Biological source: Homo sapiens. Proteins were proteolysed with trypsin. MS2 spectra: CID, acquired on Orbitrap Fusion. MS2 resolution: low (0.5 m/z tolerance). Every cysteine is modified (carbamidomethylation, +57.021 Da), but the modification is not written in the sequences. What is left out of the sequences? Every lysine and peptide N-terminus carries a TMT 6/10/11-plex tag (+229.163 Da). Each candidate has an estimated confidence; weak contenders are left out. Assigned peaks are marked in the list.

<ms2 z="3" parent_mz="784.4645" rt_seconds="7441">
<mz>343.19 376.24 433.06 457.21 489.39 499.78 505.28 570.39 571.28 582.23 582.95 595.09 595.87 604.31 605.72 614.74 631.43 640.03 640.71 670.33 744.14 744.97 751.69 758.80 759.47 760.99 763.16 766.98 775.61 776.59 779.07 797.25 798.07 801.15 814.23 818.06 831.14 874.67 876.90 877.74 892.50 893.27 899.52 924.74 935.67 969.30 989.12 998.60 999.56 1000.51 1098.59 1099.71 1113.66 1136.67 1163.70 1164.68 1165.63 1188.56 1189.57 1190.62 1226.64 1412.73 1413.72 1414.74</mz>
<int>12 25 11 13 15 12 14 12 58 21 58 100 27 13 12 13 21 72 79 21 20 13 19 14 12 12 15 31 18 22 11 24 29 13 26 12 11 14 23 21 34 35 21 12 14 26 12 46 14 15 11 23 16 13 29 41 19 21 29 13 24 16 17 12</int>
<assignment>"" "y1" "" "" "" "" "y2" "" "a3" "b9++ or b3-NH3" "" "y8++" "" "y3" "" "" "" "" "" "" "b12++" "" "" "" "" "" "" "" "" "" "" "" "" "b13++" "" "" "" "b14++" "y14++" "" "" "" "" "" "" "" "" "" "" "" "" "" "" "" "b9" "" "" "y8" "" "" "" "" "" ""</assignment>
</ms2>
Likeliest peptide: VNRPALGILPPENFVEK
Posterior probability: 98%
Modified residues: only the fixed ones
Share of listed intensity explained: 24%
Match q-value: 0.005
Species: Homo sapiens
Specificity: one end was not made by the enzyme
Residues whose order the peaks leave open: V1-R3, P4-L9, P10-E12